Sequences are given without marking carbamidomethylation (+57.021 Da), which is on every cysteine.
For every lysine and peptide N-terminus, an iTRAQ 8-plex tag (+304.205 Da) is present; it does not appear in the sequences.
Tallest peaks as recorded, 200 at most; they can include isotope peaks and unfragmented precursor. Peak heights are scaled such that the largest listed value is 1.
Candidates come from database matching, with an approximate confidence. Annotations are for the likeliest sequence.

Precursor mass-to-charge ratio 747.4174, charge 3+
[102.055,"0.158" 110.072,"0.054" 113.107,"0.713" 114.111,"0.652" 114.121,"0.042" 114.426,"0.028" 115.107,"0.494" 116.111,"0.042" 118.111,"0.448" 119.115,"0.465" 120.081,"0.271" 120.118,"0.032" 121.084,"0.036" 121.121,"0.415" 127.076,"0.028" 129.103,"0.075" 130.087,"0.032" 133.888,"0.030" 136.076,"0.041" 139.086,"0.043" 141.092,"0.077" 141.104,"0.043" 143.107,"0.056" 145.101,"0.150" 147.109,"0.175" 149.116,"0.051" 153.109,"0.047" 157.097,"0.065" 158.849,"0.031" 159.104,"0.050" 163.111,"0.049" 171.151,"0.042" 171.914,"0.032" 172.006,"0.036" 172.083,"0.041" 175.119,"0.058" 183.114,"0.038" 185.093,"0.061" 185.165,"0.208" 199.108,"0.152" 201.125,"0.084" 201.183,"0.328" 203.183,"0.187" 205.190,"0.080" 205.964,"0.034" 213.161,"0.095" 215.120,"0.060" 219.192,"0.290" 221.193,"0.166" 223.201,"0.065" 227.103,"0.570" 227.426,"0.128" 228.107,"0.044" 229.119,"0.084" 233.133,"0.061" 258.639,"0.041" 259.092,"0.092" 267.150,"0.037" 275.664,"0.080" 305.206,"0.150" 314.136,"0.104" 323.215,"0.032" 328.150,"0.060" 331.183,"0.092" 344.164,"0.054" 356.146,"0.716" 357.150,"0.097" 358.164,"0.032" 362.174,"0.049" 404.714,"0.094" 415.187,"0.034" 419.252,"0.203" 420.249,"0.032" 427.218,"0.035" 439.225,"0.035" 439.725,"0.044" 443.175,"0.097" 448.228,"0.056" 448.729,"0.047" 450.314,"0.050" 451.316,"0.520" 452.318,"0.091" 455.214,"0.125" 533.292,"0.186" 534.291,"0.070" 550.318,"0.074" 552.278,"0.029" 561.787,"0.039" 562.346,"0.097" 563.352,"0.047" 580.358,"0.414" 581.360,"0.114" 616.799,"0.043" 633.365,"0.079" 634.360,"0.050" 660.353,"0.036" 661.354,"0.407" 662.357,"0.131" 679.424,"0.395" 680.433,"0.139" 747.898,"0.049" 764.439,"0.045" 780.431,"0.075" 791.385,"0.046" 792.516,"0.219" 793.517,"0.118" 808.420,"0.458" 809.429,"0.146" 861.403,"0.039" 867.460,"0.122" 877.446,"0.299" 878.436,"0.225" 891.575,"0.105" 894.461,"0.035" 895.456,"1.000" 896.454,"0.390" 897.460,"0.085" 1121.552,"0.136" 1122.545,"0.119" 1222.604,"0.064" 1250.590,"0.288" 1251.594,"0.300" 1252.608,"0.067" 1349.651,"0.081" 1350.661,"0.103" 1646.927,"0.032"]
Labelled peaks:
y(1): 451.316
y(2): 580.358
y(3): 679.424
y(4): 792.516
y(5): 891.575
b(1): 419.252
b(2): 533.292
b(3): 661.354
b(4): 808.420
b(5): 895.456
b(7): 1121.552
b(8): 1250.590
b(9): 1349.651
y(2)-18: 562.346
b(4)-17: 791.385
b(5)-18: 877.446
b(5)-17: 878.436
a(3): 633.365
a(4): 780.431
a(5): 867.460
int(SP-28): 157.097
int(SP): 185.093
int(VI-28): 185.165
int(PE-28): 199.108
int(EV-28): 201.125
int(VI): 213.161
int(PE): 227.103
int(EV): 229.119
int(EE): 259.092
int(PEE): 356.146
int(SPEE): 443.175
int(PEEV): 455.214
Imm-E: 102.055
reporter: 113.107
reporter: 114.111
reporter: 114.121
reporter: 115.107
reporter: 116.111
reporter: 118.111
reporter: 119.115
reporter: 120.118
reporter: 121.121
int(PE) M+1: 228.107
int(PEE) M+1: 357.150
y(1) M+1: 452.318
b(2) M+1: 534.291
y(2)-18 M+1: 563.352
y(2) M+1: 581.360
b(3) M+1: 662.357
y(3) M+1: 680.433
y(4) M+1: 793.517
b(4) M+1: 809.429
b(5) M+1: 896.454
b(5) M+2: 897.460
b(8) M+1: 1251.594
b(8) M+2: 1252.608
b(9) M+1: 1350.661
Call: NNQFSPEEVVIVEK
Probability: 99%
PTMs: only the fixed ones
Formula: C86[13C]14H162N24[15N]2O31
Precursor mass error: -0.3 ppm
Explained intensity: 73%
Bond coverage: 12 of 13
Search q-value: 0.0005
Order not shown by the fragments: P6-E7

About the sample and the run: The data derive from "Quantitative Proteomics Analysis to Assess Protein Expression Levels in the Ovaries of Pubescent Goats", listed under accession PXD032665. In terms of species, the sample is from Capra hircus. Conditions of this sample: strain: Anhui white goat; material: ovary; itraq mix: prepubertal and pubertal ovaries. Protein digestion was performed with trypsin. What were the spectra measured on? Q Exactive HF.